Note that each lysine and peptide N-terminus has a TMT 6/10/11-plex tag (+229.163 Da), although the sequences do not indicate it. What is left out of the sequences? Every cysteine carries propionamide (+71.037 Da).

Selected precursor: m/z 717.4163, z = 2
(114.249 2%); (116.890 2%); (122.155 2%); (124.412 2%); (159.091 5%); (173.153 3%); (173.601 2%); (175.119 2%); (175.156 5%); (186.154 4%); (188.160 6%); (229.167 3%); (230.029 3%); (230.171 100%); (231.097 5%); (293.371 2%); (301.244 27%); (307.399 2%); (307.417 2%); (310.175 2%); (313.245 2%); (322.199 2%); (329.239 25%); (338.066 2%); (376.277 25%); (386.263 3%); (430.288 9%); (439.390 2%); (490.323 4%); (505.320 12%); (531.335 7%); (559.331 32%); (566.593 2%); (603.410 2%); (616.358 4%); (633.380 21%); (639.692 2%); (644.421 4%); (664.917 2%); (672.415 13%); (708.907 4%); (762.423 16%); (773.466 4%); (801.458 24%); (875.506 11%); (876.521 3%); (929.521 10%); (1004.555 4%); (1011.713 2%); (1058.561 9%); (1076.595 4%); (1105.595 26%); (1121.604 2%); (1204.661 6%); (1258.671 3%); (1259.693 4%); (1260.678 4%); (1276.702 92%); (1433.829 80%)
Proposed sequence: VTELEQEK (99%)
Elemental formula: C57[13C]8H110N12[15N]2O21
Calculated monoisotopic mass: 1432.8179 Da
Bonds covered: 7 of 7
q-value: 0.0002
Source protein: Unconventional myosin-Va (Myo5a, Q99104)
Species: Mus musculus
Observed mass: 1432.818 Da
Order not shown by the fragments: none
Ions assigned:
* 376.277 = y1 +K
* 505.320 = y2 +E
* 633.380 = y3 +Q
* 762.423 = y4 +E
* 875.506 = y5 +L
* 1004.555 = y6 +E
* 1105.595 = y7 +T
* 329.239 = b1 +V
* 430.288 = b2 +T
* 559.331 = b3 +E
* 672.415 = b4 +L
* 801.458 = b5 +E
* 929.521 = b6 +Q
* 1058.561 = b7 +E
* 616.358 = y3-17
* 301.244 = a1
* 531.335 = a3
* 644.421 = a4
* 773.466 = a5
* 708.907 = precursor-17(2+)
* 1433.829 = precursor
* 231.097 = int. TE
* 230.171 = cleaved tag

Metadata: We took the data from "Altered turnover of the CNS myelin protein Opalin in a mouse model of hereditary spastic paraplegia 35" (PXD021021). Species of origin: Mus musculus. Conditions of this sample: material: brain myelin; mixed conditions: wild type and FA2H knockout at 6, 13 and 17 months. Protease used: trypsin. Instrument | LTQ Orbitrap Velos. Peaks come from MaxQuant's processed lists, in which most multiply charged fragments are given as 1+.